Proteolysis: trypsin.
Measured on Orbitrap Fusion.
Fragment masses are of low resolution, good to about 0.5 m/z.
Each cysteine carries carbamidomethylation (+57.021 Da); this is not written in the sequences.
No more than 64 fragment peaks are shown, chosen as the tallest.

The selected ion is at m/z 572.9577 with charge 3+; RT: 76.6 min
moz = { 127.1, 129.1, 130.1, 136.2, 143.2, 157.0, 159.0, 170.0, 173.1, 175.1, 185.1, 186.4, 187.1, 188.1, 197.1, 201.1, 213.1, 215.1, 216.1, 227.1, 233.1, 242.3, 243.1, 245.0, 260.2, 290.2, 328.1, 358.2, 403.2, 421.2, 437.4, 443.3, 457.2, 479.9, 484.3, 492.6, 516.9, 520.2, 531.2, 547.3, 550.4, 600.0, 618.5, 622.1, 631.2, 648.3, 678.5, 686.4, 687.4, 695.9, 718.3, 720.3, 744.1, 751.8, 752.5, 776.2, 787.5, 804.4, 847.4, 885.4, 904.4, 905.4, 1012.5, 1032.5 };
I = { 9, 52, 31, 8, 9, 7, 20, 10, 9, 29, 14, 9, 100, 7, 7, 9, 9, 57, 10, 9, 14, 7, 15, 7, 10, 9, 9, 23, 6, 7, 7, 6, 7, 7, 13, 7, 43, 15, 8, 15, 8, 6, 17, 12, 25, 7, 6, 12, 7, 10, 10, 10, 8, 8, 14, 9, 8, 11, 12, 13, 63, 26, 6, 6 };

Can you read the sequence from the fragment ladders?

The uncharged mass of the precursor at m/z 572.9577 (3+) is 1715.851 Da.

Reading from the C-terminal end, the y series starts at water plus a proton (19.018):
y1 175.1: +156.1 = R
y2 290.2: +115.1 = D
y3 421.2: +131.0 = M
y4 520.2: +99.0 = V
y5 648.3: +128.1 = K/Q
y6 776.2: +127.9 = K/Q
y7 847.4: +71.2 = A
y8 904.4: +57.0 = G
y9 1032.5: +128.1 = K/Q
Beyond the last y ion, up to the whole peptide (MH+): 684.4 = a gap (residues unknown)

b ions read from the N-terminal end; the starting point is a proton (1.007):
b2 215.1: +214.1 = a mass that would fit D + V, or L/I + T
b3 328.1: +113.0 = L/I
b4 457.2: +129.1 = E

Joining the ladders at b 457.2 and y 1032.5: 228.2 = a mass that would fit D + L/I, or E + V, or M + P, or N + N

Partial sequence: [214.1]LE[228.2](K/Q)GA(K/Q)(K/Q)VMDR. Mass does not tell L from I, so L stands for either.

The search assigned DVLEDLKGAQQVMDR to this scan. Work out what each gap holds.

214.1 Da is DV, whose residues add up to 214.095.
228.2 Da is DL, whose residues add up to 228.111.
The peptide's calculated mass is 1715.851 Da.

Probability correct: 0.99
Annotated peaks:
a(2)	187.1
y(8)	904.4
b(2)	215.1
y(9)(2+)	516.9
y(1)	175.1
y(8) isotope	905.4
y(11)(2+) or y(5)-17	631.2
y(4)	520.2
y(12)-18(2+)	686.4
y(7)	847.4
y(2)	290.2
b(3)	328.1
y(6)	776.2
y(13)(2+)	751.8
b(2)-18	197.1
y(5)	648.3
y(1)-18	157.0
b(4)	457.2
y(3)	421.2
y(3)-18	403.2
y(9)	1032.5